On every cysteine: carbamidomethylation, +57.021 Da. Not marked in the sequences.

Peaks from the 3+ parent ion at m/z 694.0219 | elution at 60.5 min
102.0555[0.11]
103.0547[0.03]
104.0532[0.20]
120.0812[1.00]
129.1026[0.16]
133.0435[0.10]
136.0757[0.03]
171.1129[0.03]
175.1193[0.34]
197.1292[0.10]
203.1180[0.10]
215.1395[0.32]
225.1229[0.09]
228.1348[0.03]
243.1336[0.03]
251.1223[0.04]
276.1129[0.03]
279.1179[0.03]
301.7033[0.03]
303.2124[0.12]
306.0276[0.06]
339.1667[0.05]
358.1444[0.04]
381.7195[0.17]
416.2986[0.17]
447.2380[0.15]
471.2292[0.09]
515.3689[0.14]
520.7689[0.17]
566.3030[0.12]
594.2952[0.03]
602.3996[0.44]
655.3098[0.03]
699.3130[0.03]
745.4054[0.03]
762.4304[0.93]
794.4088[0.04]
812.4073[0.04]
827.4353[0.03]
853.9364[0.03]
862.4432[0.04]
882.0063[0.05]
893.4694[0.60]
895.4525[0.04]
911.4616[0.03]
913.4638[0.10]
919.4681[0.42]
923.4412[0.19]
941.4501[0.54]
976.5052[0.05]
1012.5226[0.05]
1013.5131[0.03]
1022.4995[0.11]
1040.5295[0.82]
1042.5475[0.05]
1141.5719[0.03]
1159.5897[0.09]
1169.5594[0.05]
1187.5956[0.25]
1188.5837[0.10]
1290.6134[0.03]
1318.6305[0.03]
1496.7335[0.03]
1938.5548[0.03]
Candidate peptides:
#1 ELNARPMEVFMCSVLKR	confident, 99%
Modifications: only the fixed ones; Precursor mass error: +0.5 ppm
Assigned peaks:
102.0555[0.11] = a1
103.0547[0.03] = ?
104.0532[0.20] = Imm-M
120.0812[1.00] = Imm-F
129.1026[0.16] = ?
133.0435[0.10] = Imm-C(cam)
136.0757[0.03] = ?
171.1129[0.03] = ?
175.1193[0.34] = y1
197.1292[0.10] = ?
203.1180[0.10] = ?
215.1395[0.32] = a2
225.1229[0.09] = b2-H2O
228.1348[0.03] = internal LN
243.1336[0.03] = b2
251.1223[0.04] = internal FM-CO
276.1129[0.03] = ?
279.1179[0.03] = internal FM
301.7033[0.03] = y5^2
303.2124[0.12] = y2
306.0276[0.06] = ?
339.1667[0.05] = b3-H2O
358.1444[0.04] = internal PME
381.7195[0.17] = y6^2
416.2986[0.17] = y3
447.2380[0.15] = y7^2
471.2292[0.09] = b8^2
515.3689[0.14] = y4
520.7689[0.17] = b9^2
566.3030[0.12] = b5-H2O
594.2952[0.03] = b10^2
602.3996[0.44] = y5
655.3098[0.03] = ?
699.3130[0.03] = ?
745.4054[0.03] = y6-NH3
762.4304[0.93] = y6
794.4088[0.04] = b7-H2O
812.4073[0.04] = b7
827.4353[0.03] = ?
853.9364[0.03] = y14-NH3^2
862.4432[0.04] = y14^2
882.0063[0.05] = ?
893.4694[0.60] = y7
895.4525[0.04] = ?
911.4616[0.03] = ?
913.4638[0.10] = a8
919.4681[0.42] = y15^2
923.4412[0.19] = b8-H2O
941.4501[0.54] = b8
976.5052[0.05] = ?
1012.5226[0.05] = a9
1013.5131[0.03] = ?
1022.4995[0.11] = b9-H2O
1040.5295[0.82] = b9
1042.5475[0.05] = ?
1141.5719[0.03] = ?
1159.5897[0.09] = a10
1169.5594[0.05] = ?
1187.5956[0.25] = b10
1188.5837[0.10] = ?
1290.6134[0.03] = ?
1318.6305[0.03] = b11
1496.7335[0.03] = y12
1938.5548[0.03] = ?

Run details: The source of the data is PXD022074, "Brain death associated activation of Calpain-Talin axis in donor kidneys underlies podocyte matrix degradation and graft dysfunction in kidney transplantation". The biological source of the sample is Homo sapiens. Proteolysis: trypsin. Tandem mass spectra were obtained on Q Exactive HF.